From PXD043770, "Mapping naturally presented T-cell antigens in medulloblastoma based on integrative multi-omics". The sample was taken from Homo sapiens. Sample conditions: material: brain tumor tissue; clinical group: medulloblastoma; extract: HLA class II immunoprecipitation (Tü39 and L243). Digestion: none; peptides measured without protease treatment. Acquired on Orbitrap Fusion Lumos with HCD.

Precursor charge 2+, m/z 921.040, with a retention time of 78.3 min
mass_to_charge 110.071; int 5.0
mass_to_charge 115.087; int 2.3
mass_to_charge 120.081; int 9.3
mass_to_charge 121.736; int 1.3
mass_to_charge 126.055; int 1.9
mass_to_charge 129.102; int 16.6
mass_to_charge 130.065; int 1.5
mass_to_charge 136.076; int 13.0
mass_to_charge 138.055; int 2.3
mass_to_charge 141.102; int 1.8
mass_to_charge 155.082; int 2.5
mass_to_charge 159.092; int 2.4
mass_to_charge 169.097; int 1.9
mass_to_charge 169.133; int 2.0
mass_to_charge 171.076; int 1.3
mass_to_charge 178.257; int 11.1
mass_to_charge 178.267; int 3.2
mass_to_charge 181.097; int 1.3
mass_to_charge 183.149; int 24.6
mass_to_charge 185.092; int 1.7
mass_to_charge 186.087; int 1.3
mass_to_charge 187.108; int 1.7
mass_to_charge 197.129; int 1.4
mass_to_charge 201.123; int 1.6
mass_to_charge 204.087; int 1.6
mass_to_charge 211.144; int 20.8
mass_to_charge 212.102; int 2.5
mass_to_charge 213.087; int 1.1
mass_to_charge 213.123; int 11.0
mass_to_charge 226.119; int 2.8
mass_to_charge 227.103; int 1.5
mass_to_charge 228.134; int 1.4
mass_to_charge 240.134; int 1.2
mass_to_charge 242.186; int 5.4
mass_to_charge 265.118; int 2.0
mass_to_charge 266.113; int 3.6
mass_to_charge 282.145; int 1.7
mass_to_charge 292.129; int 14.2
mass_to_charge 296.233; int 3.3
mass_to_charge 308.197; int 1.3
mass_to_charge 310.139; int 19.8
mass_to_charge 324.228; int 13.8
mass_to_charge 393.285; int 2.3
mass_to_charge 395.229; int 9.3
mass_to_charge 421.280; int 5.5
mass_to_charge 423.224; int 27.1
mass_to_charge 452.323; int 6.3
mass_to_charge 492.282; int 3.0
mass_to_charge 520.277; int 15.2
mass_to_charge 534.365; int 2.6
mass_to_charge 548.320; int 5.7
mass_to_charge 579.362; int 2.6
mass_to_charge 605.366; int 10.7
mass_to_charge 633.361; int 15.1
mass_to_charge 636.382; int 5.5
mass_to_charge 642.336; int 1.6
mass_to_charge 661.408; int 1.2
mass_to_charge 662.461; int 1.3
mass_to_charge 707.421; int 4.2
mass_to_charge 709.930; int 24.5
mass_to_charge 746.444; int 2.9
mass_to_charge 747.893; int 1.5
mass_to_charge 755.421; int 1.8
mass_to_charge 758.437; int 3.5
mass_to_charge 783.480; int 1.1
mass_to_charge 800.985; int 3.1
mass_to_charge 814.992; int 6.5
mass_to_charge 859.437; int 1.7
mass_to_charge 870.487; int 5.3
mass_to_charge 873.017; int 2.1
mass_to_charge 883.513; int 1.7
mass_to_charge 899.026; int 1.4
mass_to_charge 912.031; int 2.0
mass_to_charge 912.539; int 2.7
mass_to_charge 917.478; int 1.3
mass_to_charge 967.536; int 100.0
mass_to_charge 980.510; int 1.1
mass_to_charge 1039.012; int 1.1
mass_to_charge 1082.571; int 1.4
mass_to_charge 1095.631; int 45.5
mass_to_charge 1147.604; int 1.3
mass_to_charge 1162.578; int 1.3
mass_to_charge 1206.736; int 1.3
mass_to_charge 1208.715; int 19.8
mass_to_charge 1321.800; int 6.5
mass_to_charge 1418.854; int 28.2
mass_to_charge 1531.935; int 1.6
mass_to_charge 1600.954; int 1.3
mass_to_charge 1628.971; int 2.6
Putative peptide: (pyro)-QTPLPLIKPYAGPRLPP
Confidence: 99%
Theoretical neutral mass: 1840.0611 Da
Intensity explained: 80%
Bonds covered: 13 of 16
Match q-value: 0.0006
Protein match: Transcription initiation factor TFIID subunit 9B (TAF9B, Q9HBM6)
Residues: 101-117
Organism: Homo sapiens
Neutral mass: 1840.065 Da
What each peak is:
- 213.123: y2+
- 579.362: y5+
- 636.382: y6+
- 707.421: y7+
- 870.487: y8+
- 967.536: y9+
- 1095.631: y10+
- 548.320: y10++
- 1208.715: y11+
- 1321.800: y12+
- 661.408: y12++
- 1418.854: y13+
- 709.930: y13++
- 1531.935: y14+
- 213.087: b2+
- 310.139: b3+
- 423.224: b4+
- 520.277: b5+
- 633.361: b6+
- 746.444: b7+
- 758.437: b14++
- 308.197: y3-H2O+
- 292.129: b3-H2O+
- 185.092: a2+
- 282.145: a3+
- 395.229: a4+
- 492.282: a5+
- 605.366: a6+
- 912.031: parent-H2O++
- 155.082: internal-GP
- 183.149: internal-PL-CO
- 211.144: internal-PL
- 226.119: internal-AGP
- 242.186: internal-IK
- 324.228: internal-LPL
- 421.280: internal-PLPL
- 452.323: internal-PLIK
- 534.365: internal-PLPLI
- 642.336: internal-PYAGPR
- 662.461: internal-PLPLIK
- 136.076: immonium Y
- 912.539: parent-H2O++ isotope